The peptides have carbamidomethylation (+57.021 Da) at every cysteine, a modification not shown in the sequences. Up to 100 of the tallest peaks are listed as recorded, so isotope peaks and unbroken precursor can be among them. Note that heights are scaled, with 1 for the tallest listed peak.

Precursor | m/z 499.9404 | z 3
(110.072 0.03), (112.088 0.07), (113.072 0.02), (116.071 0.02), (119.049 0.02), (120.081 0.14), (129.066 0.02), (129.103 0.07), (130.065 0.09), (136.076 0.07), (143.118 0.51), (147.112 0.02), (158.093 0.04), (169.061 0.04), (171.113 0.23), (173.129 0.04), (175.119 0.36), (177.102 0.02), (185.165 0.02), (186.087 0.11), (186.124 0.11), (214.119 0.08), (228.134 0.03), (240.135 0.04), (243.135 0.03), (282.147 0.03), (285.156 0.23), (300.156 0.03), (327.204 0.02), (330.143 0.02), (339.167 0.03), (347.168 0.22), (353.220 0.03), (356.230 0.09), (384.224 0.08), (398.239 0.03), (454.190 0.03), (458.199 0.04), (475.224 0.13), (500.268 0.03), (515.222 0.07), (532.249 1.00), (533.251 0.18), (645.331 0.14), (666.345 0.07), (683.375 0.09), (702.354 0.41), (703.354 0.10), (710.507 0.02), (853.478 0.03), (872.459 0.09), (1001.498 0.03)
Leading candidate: VANVLEGLGIGQGDR
Probability: 99%
Runners-up: none
Elemental formula: C63H108N20O22; Theoretical neutral mass: 1496.7947 Da; Intensity explained: 85%; Bonds covered: 12 of 14; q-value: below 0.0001; Residues the ladder does not order: V1-A2, G13-D14
Matched peaks: 532.249 y_5 | 143.118 a_2 | 702.354 y_7 | 175.119 y_1 | 171.113 b_2 | 285.156 b_3 | 347.168 y_3 | 533.251 y_5 isotope | 645.331 y_6 | 475.224 y_4 | 186.087 int AN | 186.124 int NV-CO | 703.354 y_7 isotope | 872.459 y_9 | 356.230 a_4 | 683.375 b_7 | 214.119 int NV | 384.224 b_4 | 515.222 y_5-NH3 | 666.345 b_7-NH3 | 112.088 immonium R-NH3 | 158.093 y_1-NH3 | 458.199 y_4-NH3 | 300.156 int LEG | 228.134 int GLG | 243.135 int LE | 282.147 int LEG-H2O | 853.478 b_9 | 398.239 int ANVL | 1001.498 y_10 | 330.143 y_3-NH3 | 327.204 int NVL

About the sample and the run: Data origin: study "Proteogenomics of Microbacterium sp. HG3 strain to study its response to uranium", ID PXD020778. The biological source of the sample is Microbacterium sp. Recorded for this sample: strain: HG3. Digest: trypsin. The mass spectrometer was Q Exactive HF.